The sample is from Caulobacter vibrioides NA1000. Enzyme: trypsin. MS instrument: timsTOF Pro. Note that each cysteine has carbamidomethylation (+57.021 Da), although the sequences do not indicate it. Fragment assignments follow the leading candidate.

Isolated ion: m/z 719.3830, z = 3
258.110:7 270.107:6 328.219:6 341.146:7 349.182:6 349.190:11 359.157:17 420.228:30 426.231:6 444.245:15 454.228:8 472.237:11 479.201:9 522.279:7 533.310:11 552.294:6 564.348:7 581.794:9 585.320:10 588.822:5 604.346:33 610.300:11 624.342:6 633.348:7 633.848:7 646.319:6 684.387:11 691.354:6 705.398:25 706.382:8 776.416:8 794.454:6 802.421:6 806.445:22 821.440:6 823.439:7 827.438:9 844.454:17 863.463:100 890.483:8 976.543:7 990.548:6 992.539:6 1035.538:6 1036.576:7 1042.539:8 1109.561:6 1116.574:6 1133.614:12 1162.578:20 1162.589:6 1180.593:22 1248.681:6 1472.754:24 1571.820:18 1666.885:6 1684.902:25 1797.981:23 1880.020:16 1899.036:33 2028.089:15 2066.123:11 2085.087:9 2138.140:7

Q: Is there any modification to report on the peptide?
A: Modifications to report: none.

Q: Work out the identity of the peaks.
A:
ion	m/z
y3	349.190
y4	420.228
y5	533.310
y6	604.346
y7	705.398
y8	806.445
y9	863.463
y10	976.543
y16	1472.754
y17	1571.820
y18	1684.902
y19	1797.981
y20	1899.036
y21	2028.089
y22	2085.087
b3	258.110
b4	359.157
b5	472.237
b6	585.320
b7	684.387
b8	821.440
b13	1180.593
y12-NH3++	552.294
y18-H2O	1666.885
y19-H2O++	890.483
b4-H2O	341.146
b5-H2O	454.228
b13-H2O	1162.589
b13-H2O++	581.794
a5	444.245

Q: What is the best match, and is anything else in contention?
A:
1. AGETLLVHGGTSGIGTTAIAMAK - almost certain, 99%

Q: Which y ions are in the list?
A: y3, y4, y5, y6, y7, y8, y9, y10, y16, y17, y18, y19, y20, y21 and y22.

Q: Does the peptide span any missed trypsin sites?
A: No missed cleavages.

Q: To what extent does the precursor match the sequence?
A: Calculation gives m/z 719.3842, hence an error of -1.6 ppm.